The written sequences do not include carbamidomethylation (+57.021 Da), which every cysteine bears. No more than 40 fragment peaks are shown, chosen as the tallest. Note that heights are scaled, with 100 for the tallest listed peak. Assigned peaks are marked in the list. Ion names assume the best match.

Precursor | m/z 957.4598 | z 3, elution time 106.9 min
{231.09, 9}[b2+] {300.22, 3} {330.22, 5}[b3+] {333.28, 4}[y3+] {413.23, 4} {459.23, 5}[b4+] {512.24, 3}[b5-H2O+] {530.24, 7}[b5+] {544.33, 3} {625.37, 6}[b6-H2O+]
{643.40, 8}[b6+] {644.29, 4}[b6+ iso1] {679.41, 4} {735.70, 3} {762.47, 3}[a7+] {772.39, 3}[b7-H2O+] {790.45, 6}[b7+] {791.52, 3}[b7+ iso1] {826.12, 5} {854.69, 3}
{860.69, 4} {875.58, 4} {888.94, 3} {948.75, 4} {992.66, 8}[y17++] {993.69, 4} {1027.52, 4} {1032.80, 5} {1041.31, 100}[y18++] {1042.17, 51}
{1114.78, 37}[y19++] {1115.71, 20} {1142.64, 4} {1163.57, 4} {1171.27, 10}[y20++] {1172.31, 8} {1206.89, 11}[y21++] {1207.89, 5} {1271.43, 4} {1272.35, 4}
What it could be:
* TEVEALFPPGSWYHMFDMTQAVVSK (prob. 90%)
Modified residues: none
Monoisotopic mass: 2869.3455 Da
Error: +4.2 ppm
Explained intensity: 60%
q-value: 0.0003
Neutral mass: 2869.358 Da
Order not shown by the fragments: T1-E2, P9-V22, V23-K25

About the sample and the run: The sample is from Arabidopsis thaliana. Recorded for this sample: material: seedlings; time: 10 days old. The protease here was trypsin. Instrument: Orbitrap Fusion. Fragment tolerance: 0.5 m/z.